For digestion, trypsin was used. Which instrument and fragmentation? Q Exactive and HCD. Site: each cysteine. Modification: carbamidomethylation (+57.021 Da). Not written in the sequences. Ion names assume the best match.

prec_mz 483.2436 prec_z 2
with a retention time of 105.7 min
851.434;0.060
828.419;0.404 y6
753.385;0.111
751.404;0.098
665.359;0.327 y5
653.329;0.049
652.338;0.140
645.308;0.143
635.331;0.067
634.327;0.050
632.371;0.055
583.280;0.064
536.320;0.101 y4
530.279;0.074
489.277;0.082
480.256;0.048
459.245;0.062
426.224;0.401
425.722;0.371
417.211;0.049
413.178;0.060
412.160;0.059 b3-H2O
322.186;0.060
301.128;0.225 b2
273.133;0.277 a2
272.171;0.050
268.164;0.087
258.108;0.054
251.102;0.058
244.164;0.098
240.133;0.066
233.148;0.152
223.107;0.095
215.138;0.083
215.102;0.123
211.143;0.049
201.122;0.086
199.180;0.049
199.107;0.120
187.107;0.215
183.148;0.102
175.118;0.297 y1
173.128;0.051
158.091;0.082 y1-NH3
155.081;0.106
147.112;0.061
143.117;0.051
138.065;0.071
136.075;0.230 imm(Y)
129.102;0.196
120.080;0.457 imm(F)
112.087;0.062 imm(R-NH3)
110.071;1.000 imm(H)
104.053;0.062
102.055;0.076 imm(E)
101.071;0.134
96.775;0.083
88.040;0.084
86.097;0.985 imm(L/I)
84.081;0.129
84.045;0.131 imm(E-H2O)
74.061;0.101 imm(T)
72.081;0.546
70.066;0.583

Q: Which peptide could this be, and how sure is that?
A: HYELFTR
Assignment confidence: 95%
Other contenders: none